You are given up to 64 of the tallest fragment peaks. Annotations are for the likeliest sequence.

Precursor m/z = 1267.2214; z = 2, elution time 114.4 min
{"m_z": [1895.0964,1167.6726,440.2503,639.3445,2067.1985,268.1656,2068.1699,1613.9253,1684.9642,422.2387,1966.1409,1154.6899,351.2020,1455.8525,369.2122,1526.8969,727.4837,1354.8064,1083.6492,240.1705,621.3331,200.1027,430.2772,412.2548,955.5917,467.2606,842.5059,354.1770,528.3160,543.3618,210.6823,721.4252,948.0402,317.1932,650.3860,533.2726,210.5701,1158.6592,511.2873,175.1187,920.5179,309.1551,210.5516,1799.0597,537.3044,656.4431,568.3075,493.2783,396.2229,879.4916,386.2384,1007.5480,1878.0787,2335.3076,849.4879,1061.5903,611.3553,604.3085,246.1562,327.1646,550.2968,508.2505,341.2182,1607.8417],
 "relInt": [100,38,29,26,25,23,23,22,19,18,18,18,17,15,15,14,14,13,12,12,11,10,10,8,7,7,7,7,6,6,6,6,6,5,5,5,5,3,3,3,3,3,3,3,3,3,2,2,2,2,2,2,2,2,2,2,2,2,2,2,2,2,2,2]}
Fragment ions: 175.1187 y_1+ +R | 246.1562 y_2+ +A | 317.1932 y_3+ +A | 430.2772 y_4+ +L | 543.3618 y_5+ +I | 656.4431 y_6+ +L | 727.4837 y_7+ +A | 842.5059 y_8+ +D | 955.5917 y_9+ +L | 1083.6492 y_10+ +Q | 1154.6899 y_11+ +A | 1354.8064 y_13+ +SL | 1455.8525 y_14+ +T | 1526.8969 y_15+ +A | 1613.9253 y_16+ +S | 1684.9642 y_17+ +A | 1895.0964 y_19+ +PI | 948.0402 y_19++ | 1966.1409 y_20+ +A | 2067.1985 y_21+ +T | 1167.6726 y_24++ +PGI | 200.1027 b_2+ +AQ | 354.1770 b_4+ +PG | 467.2606 b_5+ +I | 568.3075 b_6+ +T | 639.3445 b_7+ +A | 849.4879 b_9+ +PI | 920.5179 b_10+ +A | 1007.5480 b_11+ +S | 1878.0787 y_19-NH3+ | 1158.6592 y_24-H2O++ | 550.2968 b_6-H2O+ | 621.3331 b_7-H2O+ | 611.3553 a_7+ | 268.1656 PGI internal | 369.2122 PGIT internal | 396.2229 QPGI internal | 440.2503 PGITA internal | 537.3044 PGITAP internal
Sequence: AQPGITAPIASATSLAQLDALILAAR (confidence 99%)
Modified residues: none | Elemental formula: C112H193N31O35 | Mass error: +0.3 ppm | Source protein: Aldo/keto reductase (Pden_5044, A1BC60) | Observed mass: 2532.428 Da

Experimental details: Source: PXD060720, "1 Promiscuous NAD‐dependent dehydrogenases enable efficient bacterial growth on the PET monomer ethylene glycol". The sample analysed here came from Paracoccus denitrificans SD1. Protease used: trypsin. Fragmentation: HCD; instrument: Orbitrap Exploris 480.